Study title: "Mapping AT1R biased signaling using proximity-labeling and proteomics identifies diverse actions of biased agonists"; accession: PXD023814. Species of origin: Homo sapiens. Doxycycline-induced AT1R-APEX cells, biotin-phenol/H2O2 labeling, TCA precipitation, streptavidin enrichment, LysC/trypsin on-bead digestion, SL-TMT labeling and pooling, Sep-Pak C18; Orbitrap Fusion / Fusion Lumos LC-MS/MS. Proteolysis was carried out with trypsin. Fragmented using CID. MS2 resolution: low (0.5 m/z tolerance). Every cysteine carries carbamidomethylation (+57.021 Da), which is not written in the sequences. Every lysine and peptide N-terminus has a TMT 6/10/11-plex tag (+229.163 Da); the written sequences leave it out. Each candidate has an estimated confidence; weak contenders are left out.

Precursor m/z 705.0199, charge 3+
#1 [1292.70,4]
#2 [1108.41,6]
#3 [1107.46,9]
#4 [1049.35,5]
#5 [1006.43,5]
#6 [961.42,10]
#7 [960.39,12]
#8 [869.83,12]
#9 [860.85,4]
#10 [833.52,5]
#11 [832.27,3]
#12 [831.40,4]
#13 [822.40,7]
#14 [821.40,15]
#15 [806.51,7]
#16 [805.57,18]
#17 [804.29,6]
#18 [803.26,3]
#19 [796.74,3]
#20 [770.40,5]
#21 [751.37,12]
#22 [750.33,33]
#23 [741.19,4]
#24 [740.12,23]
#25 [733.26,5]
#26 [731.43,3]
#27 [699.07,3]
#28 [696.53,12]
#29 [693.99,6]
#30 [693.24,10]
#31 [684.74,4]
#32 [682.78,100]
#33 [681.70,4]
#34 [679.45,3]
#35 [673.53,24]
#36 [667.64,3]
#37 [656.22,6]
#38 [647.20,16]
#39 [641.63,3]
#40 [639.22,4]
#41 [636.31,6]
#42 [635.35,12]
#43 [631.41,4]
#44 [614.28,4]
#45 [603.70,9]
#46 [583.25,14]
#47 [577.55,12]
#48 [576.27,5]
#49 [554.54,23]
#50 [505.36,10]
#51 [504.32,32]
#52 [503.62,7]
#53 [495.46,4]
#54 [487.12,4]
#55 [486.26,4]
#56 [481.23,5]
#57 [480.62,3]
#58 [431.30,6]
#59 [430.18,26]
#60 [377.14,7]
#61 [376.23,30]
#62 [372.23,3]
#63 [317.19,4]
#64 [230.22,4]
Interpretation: SLPSGCEFGQADMQK
P(correct): 99%
Also possible: none
Chemical formula: C84[13C]8H147N21[15N]2O29S2
Calculated mass: 2112.0386 Da
Precursor error: -0.3 ppm
Explained intensity: 76%
Bonds covered: 12 of 14
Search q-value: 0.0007
From protein: E3 ubiquitin-protein ligase HUWE1 (HUWE1, Q7Z6Z7)
Position in protein: 959-973
Neutral mass: 2112.038 Da
Order taken from the database: P3-S4, G5-C6
Annotated peaks:
ion	m/z
b1	317.19
y1	376.23
y1 iso1	377.14
b2	430.18
b2 iso1	431.30
b7(2+)	480.62
y2-H2O	486.26
y7(2+)	503.62
y2	504.32
y2 iso1	505.36
b8(2+)	554.54
y8(2+)	577.55
b9(2+)	583.25
b4	614.28
y3	635.35
y3 iso1	636.31
b10(2+)	647.20
b11-H2O(2+)	673.53
b11(2+)	682.78
b12(2+)	740.12
y4	750.33
y4 iso1	751.37
b13(2+)	805.57
y5	821.40
y5 iso1	822.40
b6	831.40
b14(2+)	869.83
b7	960.39
y7	1006.43
b8	1107.46
b8 iso1	1108.41
b10	1292.70